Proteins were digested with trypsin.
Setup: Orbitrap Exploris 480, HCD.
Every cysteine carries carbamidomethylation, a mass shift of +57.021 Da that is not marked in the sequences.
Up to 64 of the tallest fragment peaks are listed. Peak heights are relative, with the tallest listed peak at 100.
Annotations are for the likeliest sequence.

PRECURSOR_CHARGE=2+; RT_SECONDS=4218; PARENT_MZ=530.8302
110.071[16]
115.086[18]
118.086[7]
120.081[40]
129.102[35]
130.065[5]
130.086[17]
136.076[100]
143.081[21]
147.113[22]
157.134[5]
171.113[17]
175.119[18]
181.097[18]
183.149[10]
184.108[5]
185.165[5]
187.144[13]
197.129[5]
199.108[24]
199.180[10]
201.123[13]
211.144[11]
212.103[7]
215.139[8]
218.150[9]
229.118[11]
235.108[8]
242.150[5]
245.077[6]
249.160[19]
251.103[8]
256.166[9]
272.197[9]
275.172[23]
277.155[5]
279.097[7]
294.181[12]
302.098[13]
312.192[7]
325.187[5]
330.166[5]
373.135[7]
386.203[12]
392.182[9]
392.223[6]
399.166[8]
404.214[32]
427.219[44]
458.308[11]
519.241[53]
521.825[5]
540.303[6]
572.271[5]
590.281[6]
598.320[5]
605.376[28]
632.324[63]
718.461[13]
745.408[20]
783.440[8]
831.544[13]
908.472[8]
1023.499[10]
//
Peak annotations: 175.119 y(1) | 458.308 y(4) | 605.376 y(5) | 718.461 y(6) | 831.544 y(7) | 212.103 b(2)-H2O | 325.187 b(3)-H2O | 521.825 prec-H2O(2+) | 120.081 immonium F
Top hit: QTLIFGLIR
Confidence: 90%
Modifications: none | Chemical formula: C50H85N13O12 | Calculated monoisotopic mass: 1059.6441 Da | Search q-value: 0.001 | Order not fixed by the main ion series: Q1-T2, G6-I8